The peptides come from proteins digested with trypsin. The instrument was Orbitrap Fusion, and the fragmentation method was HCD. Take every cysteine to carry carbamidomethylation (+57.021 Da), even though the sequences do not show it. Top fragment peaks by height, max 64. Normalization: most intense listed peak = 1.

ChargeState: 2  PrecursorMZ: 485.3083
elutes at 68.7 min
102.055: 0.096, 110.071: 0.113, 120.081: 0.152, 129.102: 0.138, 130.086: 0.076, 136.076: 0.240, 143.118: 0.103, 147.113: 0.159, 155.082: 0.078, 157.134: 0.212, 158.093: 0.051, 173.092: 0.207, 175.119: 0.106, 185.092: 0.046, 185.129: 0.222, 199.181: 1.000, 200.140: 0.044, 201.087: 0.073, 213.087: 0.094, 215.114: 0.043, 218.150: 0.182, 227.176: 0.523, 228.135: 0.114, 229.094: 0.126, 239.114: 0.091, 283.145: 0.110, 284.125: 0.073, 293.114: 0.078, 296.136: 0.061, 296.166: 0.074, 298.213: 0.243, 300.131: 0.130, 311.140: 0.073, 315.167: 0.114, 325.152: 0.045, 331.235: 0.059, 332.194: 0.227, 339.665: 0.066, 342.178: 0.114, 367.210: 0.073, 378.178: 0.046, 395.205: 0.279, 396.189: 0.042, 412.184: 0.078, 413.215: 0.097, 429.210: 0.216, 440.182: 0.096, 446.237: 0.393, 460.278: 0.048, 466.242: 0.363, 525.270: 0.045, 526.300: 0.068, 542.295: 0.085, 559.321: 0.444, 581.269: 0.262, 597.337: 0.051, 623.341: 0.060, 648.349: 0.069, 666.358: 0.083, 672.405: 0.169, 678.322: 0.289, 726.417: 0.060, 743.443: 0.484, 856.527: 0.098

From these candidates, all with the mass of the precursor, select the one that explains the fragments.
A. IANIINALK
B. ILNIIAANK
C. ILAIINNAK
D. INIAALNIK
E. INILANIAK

C fits best. b and y ions that find a matching peak: 4 for A, 5 for B, 10 for C, 3 for D and 5 for E.

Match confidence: 0.99
Fragment ions: 199.181 = a2, 227.176 = b2, 743.443 = y7, 559.321 = y5, 446.237 = y4, 298.213 = b3, 332.194 = y3, 185.129 = internal LA, 429.210 = y4-NH3, 157.134 = internal LA-CO, 218.150 = y2, 672.405 = y6, 147.113 = y1, 129.102 = y1-H2O, 300.131 = internal NNA, 229.094 = internal NN, 315.167 = y3-NH3, 342.178 = internal INN, 228.135 = internal IN, 856.527 = y8, 413.215 = internal INNA, 542.295 = y5-NH3, 130.086 = y1-NH3, 726.417 = y7-NH3, 200.140 = y2-H2O